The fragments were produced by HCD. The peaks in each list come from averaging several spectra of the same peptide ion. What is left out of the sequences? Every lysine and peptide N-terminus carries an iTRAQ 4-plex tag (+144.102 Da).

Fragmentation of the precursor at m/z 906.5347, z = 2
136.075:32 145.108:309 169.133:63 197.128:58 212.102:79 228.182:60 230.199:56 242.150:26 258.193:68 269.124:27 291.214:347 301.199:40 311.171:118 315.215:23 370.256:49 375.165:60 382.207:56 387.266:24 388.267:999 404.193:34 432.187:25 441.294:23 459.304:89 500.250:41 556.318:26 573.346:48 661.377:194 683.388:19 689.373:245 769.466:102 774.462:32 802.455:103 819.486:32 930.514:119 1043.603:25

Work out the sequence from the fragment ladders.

In neutral form, the 2+ precursor at m/z 906.5347 has a mass of 1811.055 Da.

We read the y series from the C-terminus, starting from water plus a proton (19.018):
y1 291.214: +272.196 = K(+144.10)
y2 388.267: +97.053 = P
y3 459.304: +71.037 = A
y4 573.346: +114.042 = N
y6 769.466: +196.120 = possibly P + V (order not shown)
Step from the last y ion to MH+: 1042.60 = a gap, left open

Reading from the N-terminal end, the b series starts at a proton (1.007):
b1 258.193: +257.186 = L/I with the terminal +144.10
b2 315.215: +57.022 = G
b(n) 689.373: +374.158 = a gap, left open
b(n) 802.455: +113.082 = L/I
b(n) 930.514: +128.059 = Q
b(n) 1043.603: +113.089 = L/I

These steps get as far as LG[374.158 Da]LQL[196.120 Da]NAPK, leaving the gaps open. L stands for leucine or isoleucine, which have the same mass.

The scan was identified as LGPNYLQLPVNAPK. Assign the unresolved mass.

374.158 Da is PNY, whose residues add up to 374.159.
196.120 Da is PV, whose residues add up to 196.121.
Its calculated mass is 1811.055 Da, and the precursor gives 1811.055.

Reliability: confident, 99%
Ions assigned:
| m/z | ion |
|---|---|
| 291.214 | y1 +K |
| 388.267 | y2 +P |
| 459.304 | y3 +A |
| 573.346 | y4 +N |
| 769.466 | y6 +PV |
| 258.193 | b1 +L |
| 315.215 | b2 +G |
| 689.373 | b5 +PNY |
| 802.455 | b6 +L |
| 930.514 | b7 +Q |
| 1043.603 | b8 +L |
| 370.256 | y2-H2O |
| 441.294 | y3-H2O |
| 556.318 | y4-NH3 |
| 230.199 | a1 |
| 661.377 | a5 |
| 774.462 | a6 |
| 169.133 | int PV-CO |
| 197.128 | int PV |
| 212.102 | int PN |
| 242.150 | int LQ |
| 269.124 | int GPN |
| 311.171 | int PVN |
| 375.165 | int PNY |
| 382.207 | int PVNA |
| 432.187 | int GPNY |
| 136.075 | immonium Y |
| 145.108 | whole tag |